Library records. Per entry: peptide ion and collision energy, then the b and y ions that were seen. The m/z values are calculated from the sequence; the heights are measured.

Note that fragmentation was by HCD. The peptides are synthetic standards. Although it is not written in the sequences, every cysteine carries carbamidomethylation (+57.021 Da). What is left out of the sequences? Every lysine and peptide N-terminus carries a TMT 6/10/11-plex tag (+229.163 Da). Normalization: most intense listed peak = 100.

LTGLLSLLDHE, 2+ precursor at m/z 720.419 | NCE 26
[285.119,81] [y2]
[343.254,10] [b1]
[400.146,43] [y3]
[444.302,4] [b2]
[501.323,2] [b3]
[513.230,16] [y4]
[614.407,7] [b4]
[626.314,6] [y5]
[646.892,100] [b10++]
[713.346,9] [y6]
[727.492,16] [b5]
[814.524,14] [b6]
[826.430,4] [y7]
[927.608,18] [b7]
[996.536,2] [y9]
[1040.692,29] [b8]
[1097.584,7] [y10]
[1155.719,69] [b9]

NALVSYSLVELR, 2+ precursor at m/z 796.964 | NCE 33
[175.119,55] [y1]
[288.203,100] [y2]
[344.213,46] [b1]
[415.250,52] [b2]
[417.246,5] [y3]
[516.314,4] [y4]
[528.334,71] [b3]
[627.403,50] [b4]
[714.435,22] [b5]
[716.430,13] [y6]
[877.498,10] [b6]
[879.493,9] [y7]
[964.530,20] [b7]
[966.525,44] [y8]
[1065.594,35] [y9]
[1077.614,13] [b8]
[1176.683,15] [b9]
[1178.678,23] [y10]
[1249.715,20] [y11]
[1305.725,26] [b10]
[1418.809,8] [b11]

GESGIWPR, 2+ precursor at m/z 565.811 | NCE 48
[175.119,30] [y1]
[272.172,29] [y2]
[287.192,10] [b1]
[416.234,20] [b2]
[458.251,6] [y3]
[503.266,26] [b3]
[560.288,100] [b4]
[571.335,1] [y4]
[628.357,2] [y5]
[673.372,18] [b5]
[715.389,7] [y6]

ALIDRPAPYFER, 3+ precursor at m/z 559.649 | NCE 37
[175.119,78] [y1]
[226.119,2] [y3++]
[301.207,18] [b1]
[304.162,4] [y2]
[356.177,10] [y5++]
[399.755,34] [b5++]
[414.291,38] [b2]
[448.282,2] [b6++]
[451.230,7] [y3]
[483.800,26] [b7++]
[518.272,52] [y8++]
[527.375,32] [b3]
[532.327,7] [b8++]
[575.786,2] [y9++]
[613.858,46] [b9++]
[614.293,7] [y4]
[632.328,5] [y10++]
[642.402,54] [b4]
[687.393,26] [b10++]
[688.870,11] [y11++]
[711.346,77] [y5]
[751.914,42] [b11++]
[782.383,13] [y6]
[879.436,100] [y7]

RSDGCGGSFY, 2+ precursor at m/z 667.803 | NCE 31
[182.081,31] [y1]
[329.150,33] [y2]
[386.271,5] [b1]
[403.195,6] [b5++]
[431.706,7] [b6++]
[460.216,26] [b7++]
[503.732,100] [b8++]
[577.267,67] [b9++]
[588.330,51] [b3]
[645.352,3] [b4]
[747.277,8] [y7]
[805.382,4] [b5]
[862.404,10] [b6]
[919.425,21] [b7]
[1006.457,50] [b8]
[1153.526,18] [b9]

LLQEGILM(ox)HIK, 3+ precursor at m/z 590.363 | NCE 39
[313.713,44] [y3++]
[343.254,15] [b1]
[376.276,100] [y1]
[387.231,7] [y4++]
[443.773,5] [y5++]
[456.338,19] [b2]
[489.360,78] [y2]
[584.397,22] [b3]
[626.419,48] [y3]
[640.865,2] [b9++]
[713.440,16] [b4]
[770.461,73] [b5]
[773.454,6] [y4]
[883.545,40] [b6]
[886.538,3] [y5]
[996.629,14] [b7]
[1143.665,2] [b8]

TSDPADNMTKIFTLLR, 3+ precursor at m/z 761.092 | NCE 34
[175.119,29] [y1]
[331.218,6] [b1]
[418.250,3] [b2]
[502.335,3] [y4]
[533.277,100] [b3]
[610.900,3] [y8++]
[649.403,6] [y5]
[701.367,3] [b5]
[733.442,48] [y10++]
[760.395,16] [b10++]
[762.487,6] [y6]
[790.955,6] [y11++]
[816.394,29] [b6]
[816.937,6] [b11++]
[875.000,97] [y13++]
[890.471,6] [b12++]
[930.437,10] [b7]
[932.514,6] [y14++]
[940.995,10] [b13++]
[976.030,10] [y15++]
[997.537,10] [b14++]
[1054.079,13] [b15++]
[1119.745,3] [y7]
[1220.793,6] [y8]

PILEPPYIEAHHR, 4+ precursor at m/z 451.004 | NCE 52
[175.119,42] [y1]
[225.122,3] [y3++]
[260.641,1] [y4++]
[312.178,19] [y2]
[327.223,12] [b1]
[440.307,100] [b2]
[449.237,8] [y3]
[520.274,16] [y4]
[553.391,23] [b3]
[560.288,2] [y9++]
[649.316,12] [y5]
[682.434,4] [b4]
[762.401,8] [y6]
[925.464,5] [y7]
[1022.517,2] [y8]

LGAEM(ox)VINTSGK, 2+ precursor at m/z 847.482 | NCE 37
[343.254,76] [b1]
[376.276,34] [y1]
[400.276,47] [b2]
[433.297,61] [y2]
[471.313,54] [b3]
[520.329,67] [y3]
[600.355,100] [b4]
[621.377,50] [y4]
[735.420,80] [y5]
[747.391,23] [b5]
[846.459,17] [b6]
[848.504,58] [y6]
[947.572,19] [y7]
[959.543,9] [b7]
[1073.586,6] [b8]
[1351.709,2] [y11]

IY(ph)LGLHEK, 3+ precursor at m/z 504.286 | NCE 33
[321.692,100] [y3++]
[343.254,5] [b1]
[376.276,34] [y1]
[378.234,7] [y4++]
[406.745,3] [y5++]
[463.287,1] [y6++]
[503.770,25] [b6++]
[505.318,79] [y2]
[568.291,9] [b7++]
[584.802,5] [y7++]
[586.284,7] [b2]
[642.377,18] [y3]
[699.368,5] [b3]
[756.389,29] [b4]
[812.483,2] [y5]
[869.474,34] [b5]

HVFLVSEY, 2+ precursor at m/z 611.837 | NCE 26
[182.081,21] [y1]
[311.124,8] [y2]
[363.729,78] [b4++]
[367.229,8] [b1]
[398.156,18] [y3]
[413.263,31] [b5++]
[456.779,25] [b6++]
[466.298,22] [b2]
[497.224,4] [y4]
[521.300,16] [b7++]
[610.308,1] [y5]
[613.366,54] [b3]
[726.450,100] [b4]
[825.518,98] [b5]
[912.550,31] [b6]
[1041.593,13] [b7]

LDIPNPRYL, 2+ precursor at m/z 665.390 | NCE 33
[295.165,9] [y2]
[343.254,20] [b1]
[458.281,100] [b2]
[518.311,51] [b7++]
[548.319,11] [y4]
[571.365,35] [b3]
[599.843,11] [b8++]
[662.362,1] [y5]
[668.418,3] [b4]
[759.415,25] [y6]
[782.461,27] [b5]
[872.499,38] [y7]
[987.526,10] [y8]

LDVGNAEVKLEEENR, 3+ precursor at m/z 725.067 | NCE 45
[175.119,38] [y1]
[289.162,47] [y2]
[343.254,21] [b1]
[418.204,15] [y3]
[458.281,100] [b2]
[547.247,22] [y4]
[557.350,18] [b3]
[573.819,2] [y7++]
[614.371,24] [b4]
[623.354,3] [y8++]
[676.290,8] [y5]
[692.914,7] [b9++]
[728.414,33] [b5]
[749.456,2] [b10++]
[789.374,11] [y6]
[799.451,17] [b6]
[813.977,2] [b11++]
[858.460,2] [y13++]
[928.494,24] [b7]
[1027.562,7] [b8]
[1146.632,3] [y7]
[1245.700,3] [y8]
[1374.743,2] [y9]

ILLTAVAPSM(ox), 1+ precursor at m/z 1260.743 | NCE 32
[166.053,2] [y1]
[253.085,3] [y2]
[343.254,22] [b1]
[350.138,16] [y3]
[421.175,8] [y4]
[456.338,35] [b2]
[569.422,44] [b3]
[670.470,52] [b4]
[741.507,94] [b5]
[840.576,100] [b6]
[911.613,80] [b7]
[1095.698,1] [b9]